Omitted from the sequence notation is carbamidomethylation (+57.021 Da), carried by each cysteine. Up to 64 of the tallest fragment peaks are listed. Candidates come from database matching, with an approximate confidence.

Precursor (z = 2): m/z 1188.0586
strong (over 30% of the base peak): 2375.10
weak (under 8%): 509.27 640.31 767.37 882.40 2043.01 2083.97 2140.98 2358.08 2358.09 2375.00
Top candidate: YAGSFGAIDPQTGDGGQLMGAAYK 90%
Theoretical neutral mass: 2374.0900 Da
Residues the ladder does not order: Y1-A2, S4-I8, P10-L18, G20-K24
Fragment annotation: 509.27 y5+, 640.31 y6+, 2083.97 y21+, 2140.98 y22+, 767.37 b8+, 882.40 b9+, 2375.10 parent+

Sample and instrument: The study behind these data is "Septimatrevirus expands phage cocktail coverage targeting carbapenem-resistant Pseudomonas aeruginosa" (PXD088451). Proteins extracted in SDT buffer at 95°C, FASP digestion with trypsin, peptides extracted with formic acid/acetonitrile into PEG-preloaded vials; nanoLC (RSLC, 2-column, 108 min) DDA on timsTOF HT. Peptides were generated by digestion with trypsin. Measurements were performed with timsTOF HT as the instrument.